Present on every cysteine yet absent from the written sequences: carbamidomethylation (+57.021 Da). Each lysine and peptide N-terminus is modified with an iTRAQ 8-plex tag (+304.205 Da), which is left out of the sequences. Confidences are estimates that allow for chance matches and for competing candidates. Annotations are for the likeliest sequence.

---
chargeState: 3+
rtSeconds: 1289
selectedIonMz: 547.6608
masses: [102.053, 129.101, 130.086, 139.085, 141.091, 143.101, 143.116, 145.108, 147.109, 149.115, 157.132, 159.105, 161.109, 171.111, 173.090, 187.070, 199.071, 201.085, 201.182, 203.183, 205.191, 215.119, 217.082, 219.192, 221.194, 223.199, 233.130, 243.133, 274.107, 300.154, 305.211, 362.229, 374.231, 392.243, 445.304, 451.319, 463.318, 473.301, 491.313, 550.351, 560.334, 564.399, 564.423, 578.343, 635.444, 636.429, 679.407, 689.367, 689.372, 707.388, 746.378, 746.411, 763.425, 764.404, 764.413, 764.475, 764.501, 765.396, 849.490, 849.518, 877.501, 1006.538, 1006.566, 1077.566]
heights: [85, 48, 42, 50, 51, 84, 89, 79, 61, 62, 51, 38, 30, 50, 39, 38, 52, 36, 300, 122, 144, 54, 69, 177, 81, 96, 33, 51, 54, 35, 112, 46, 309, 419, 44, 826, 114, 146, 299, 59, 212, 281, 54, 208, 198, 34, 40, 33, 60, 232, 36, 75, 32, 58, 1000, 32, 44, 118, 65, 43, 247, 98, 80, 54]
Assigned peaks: {"y1": 451.319, "y2": 564.399, "y3": 635.444, "y4": 764.475, "b1": 392.243, "b2": 491.313, "b3": 578.343, "b4": 707.388, "b5": 764.413, "b6": 877.501, "b7": 1006.538, "b8": 1077.566, "y4-17^2": 374.231, "b2-18": 473.301, "b3-18": 560.334, "b4-18": 689.372, "b5-18": 746.411, "a2": 463.318, "a3": 550.351, "internal-GL-28": 143.116, "internal-GL": 171.111, "internal-EG": 187.070, "internal-SE-18": 199.071, "internal-EA": 201.085, "internal-SE": 217.082, "internal-LE": 243.133, "internal-EGL": 300.154, "Imm-E": 102.053, "cleaved tag": 305.211}
Assignment: SVSEGLEALK
Confidence: firm
Next best: n/a
Mods: only the fixed ones | Chemical formula: C58[13C]14H125N17[15N]2O23 | Theoretical neutral mass: 1639.9606 Da | Error: -0.0 ppm | Intensity explained: 69% | Bonds covered: 9 of 9 | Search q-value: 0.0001 | Residues the ladder does not order: none

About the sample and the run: Source organism: Arachis hypogaea. Sample conditions: run type: fraction series; material: shell; extract: high-pH reversed-phase peptide fraction; itraq channels: mixed treatment conditions. Protease for the digest: trypsin. Spectra were acquired on TripleTOF 5600.